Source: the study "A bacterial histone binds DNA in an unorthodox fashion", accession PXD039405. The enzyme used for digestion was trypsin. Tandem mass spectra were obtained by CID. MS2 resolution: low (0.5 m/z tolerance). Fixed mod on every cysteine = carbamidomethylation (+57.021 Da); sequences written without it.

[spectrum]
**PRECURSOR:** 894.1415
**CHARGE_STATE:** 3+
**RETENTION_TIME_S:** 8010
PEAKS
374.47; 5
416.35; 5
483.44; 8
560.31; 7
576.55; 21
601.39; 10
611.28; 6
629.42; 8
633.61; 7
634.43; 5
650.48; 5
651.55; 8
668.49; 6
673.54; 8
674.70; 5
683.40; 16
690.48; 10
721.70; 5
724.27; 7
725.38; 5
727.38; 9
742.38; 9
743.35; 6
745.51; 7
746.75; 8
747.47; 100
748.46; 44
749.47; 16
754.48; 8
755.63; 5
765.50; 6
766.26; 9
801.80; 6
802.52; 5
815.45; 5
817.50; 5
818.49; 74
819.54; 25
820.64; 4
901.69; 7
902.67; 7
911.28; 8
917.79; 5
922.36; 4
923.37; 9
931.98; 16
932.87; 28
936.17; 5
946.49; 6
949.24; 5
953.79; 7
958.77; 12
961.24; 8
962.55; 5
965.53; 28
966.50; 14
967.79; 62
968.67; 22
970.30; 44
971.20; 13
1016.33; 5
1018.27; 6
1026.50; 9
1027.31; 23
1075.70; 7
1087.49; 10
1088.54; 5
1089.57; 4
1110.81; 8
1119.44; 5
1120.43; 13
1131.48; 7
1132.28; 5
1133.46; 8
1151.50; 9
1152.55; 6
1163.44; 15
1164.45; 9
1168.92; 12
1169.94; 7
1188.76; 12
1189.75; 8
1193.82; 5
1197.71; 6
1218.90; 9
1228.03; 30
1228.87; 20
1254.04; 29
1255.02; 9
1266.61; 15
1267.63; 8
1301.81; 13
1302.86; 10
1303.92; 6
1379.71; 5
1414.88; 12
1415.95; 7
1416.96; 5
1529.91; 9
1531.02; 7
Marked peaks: {"416.35": "y(4)", "650.48": "y(6) +SM[+15.9949]", "747.47": "y(7) +P", "818.49": "y(8) +A", "965.53": "y(9) +M[+15.9949]", "483.44": "y(9)^2+", "1151.50": "y(10) +W", "576.55": "y(10)^2+", "1266.61": "y(11) +D", "1379.71": "y(12) +L", "690.48": "y(12)^2+", "970.30": "y(17)^2+", "1026.50": "y(18)^2+ +I", "1163.44": "y(20)^2+ +SW", "1228.03": "y(21)^2+ +E", "629.42": "b(5)", "742.38": "b(6) +I", "1188.76": "b(10)", "1301.81": "b(11) +I", "651.55": "b(11)^2+", "1414.88": "b(12) +L", "1529.91": "b(13) +D", "765.50": "b(13)^2+", "931.98": "b(15)^2+ +WM[+15.9949]", "967.79": "b(16)^2+ +A", "1016.33": "b(17)^2+ +P", "1168.92": "b(20)^2+ +SM[+15.9949]A", "1254.04": "b(22)^2+ +GL", "961.24": "y(17)-H2O^2+", "1218.90": "y(21)-H2O^2+", "958.77": "b(16)-H2O^2+", "601.39": "a(5)", "746.75": "y(13)^2+ or y(19)^3+", "748.46": "y(7) isotope", "819.54": "y(8) isotope", "966.50": "y(9) isotope", "1152.55": "y(10) isotope", "1189.75": "b(10) isotope", "1267.63": "y(11) isotope", "1302.86": "b(11) isotope", "1415.95": "b(12) isotope", "1531.02": "b(13) isotope"}
Sequence: LIESWIPHIVILDWM[+15.9949]APSM[+15.9949]AGLR
Estimated confidence: very high
Also possible: n/a
Modified residues: oxidation on M15 and oxidation on M19
Chemical formula: C124H194N30O32S2
Calculated monoisotopic mass: 2679.3917 Da
Share of listed intensity explained: 62%
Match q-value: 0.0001
Source protein: diguanylate cyclase (B9G79_16530, A0A1Z3NC59)
Residues: 62-84
Protein's organism: Bdellovibrio bacteriovorus
Precursor neutral mass: 2679.403 Da
Residues whose order the peaks leave open: S4-W5, P7-V10, S18-M19, G21-L22